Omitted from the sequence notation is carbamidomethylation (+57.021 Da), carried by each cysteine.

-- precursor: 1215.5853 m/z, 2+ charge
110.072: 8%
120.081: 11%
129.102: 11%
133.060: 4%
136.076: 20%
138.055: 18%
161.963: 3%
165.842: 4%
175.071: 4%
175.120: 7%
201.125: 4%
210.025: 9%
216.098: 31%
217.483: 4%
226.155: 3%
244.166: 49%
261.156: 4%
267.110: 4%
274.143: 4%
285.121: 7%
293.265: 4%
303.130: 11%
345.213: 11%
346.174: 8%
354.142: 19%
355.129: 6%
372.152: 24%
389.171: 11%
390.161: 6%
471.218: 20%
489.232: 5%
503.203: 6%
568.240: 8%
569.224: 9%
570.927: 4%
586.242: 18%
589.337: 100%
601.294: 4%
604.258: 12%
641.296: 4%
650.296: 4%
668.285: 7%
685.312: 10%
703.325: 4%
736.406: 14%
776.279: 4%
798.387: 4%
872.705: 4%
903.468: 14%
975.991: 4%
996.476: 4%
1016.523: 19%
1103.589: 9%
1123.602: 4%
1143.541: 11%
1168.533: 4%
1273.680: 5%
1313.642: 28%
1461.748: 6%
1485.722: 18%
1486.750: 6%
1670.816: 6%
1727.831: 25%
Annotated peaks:
mz,ion
589.337,y5
244.166,y2
216.098,b2
1313.642,y11
1727.831,y16
372.152,b4-H2O
471.218,b5-H2O
586.242,b6-H2O
1485.722,y13
736.406,y6
604.258,b6
303.130,b3
129.102,y1-H2O
1143.541,y9
120.081,imm(F)
345.213,y3
685.312,b7-H2O
346.174,internal PFT
285.121,b3-H2O
390.161,b4
1670.816,y15
489.232,b5
996.476,y8
703.325,b7
798.387,y14-H2O^2+
175.071,internal SS
226.155,y2-H2O
Ranked matches:
#1 TNSSVDVGGQTAGIFEMFPFTPK, near certain, 99%
PTMs: none; Chemical formula: C109H164N26O35S; Share of listed intensity explained: 64%; Backbone bonds with an ion: 15 of 22; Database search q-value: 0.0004; Taxon: Trypanosoma brucei

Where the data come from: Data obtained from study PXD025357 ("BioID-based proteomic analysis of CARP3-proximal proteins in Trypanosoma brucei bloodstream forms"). Derived from Trypanosoma brucei. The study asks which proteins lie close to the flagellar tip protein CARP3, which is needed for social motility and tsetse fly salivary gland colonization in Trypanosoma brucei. Sample conditions: material: cells; time: bloodstream form. Proteolysis was carried out with trypsin. Recorded on Q Exactive. Note that fragments of known charge are reported as if singly charged.